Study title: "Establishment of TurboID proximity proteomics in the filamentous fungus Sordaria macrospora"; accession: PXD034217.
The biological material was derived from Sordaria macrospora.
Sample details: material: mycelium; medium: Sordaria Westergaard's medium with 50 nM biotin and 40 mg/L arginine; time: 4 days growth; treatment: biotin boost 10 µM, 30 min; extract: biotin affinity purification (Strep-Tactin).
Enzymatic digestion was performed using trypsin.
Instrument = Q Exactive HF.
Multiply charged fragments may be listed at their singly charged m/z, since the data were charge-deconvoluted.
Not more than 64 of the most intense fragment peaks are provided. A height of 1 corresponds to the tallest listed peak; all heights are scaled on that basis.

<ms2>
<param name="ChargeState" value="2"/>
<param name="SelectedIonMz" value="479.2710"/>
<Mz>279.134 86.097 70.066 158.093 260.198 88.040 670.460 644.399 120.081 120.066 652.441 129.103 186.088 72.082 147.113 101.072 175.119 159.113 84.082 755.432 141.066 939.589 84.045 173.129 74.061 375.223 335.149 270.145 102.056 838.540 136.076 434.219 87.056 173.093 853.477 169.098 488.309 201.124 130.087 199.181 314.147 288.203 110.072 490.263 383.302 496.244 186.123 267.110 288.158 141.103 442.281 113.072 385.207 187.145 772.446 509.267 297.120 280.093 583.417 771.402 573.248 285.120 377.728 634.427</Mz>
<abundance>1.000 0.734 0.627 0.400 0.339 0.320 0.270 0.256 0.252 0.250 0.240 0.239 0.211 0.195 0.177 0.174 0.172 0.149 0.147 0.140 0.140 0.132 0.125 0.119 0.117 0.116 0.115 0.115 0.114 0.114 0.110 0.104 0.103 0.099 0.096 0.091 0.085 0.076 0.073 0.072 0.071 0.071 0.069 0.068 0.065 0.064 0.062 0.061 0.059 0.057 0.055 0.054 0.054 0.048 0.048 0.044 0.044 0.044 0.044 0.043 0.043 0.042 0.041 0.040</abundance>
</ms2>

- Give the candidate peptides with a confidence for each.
  NAQGVLDLK (confidence 99%)

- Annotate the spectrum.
  m/z 86.097: imm. L/I
m/z 158.093: a(2)
m/z 260.198: y(2)
m/z 88.040: imm. D
m/z 644.399: y(6)
m/z 129.103: y(1)-18
m/z 186.088: b(2)
m/z 72.082: imm. V
m/z 147.113: y(1)
m/z 101.072: imm. Q
m/z 84.082: imm. K-17
m/z 755.432: y(7)-17
m/z 84.045: imm. Q-17
m/z 375.223: y(3)
m/z 87.056: a(1)
m/z 488.309: y(4)
m/z 130.087: y(1)-17
m/z 314.147: b(3)
m/z 385.207: internal GVLD
m/z 297.120: b(3)-17
m/z 377.728: y(7)-18^2

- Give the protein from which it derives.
  SUMO-conjugating enzyme UBC9 (SMACR_05584, A0A8S8ZFI8), residues 30 to 38.

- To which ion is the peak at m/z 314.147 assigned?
  The annotation at m/z 314.147 is b(3), which stands for the first 3 residues (NAQ), charge 1+.

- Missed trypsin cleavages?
  Count: 0.

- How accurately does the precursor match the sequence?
  The calculated m/z equals 479.2718; accordingly, the error equals -1.7 ppm.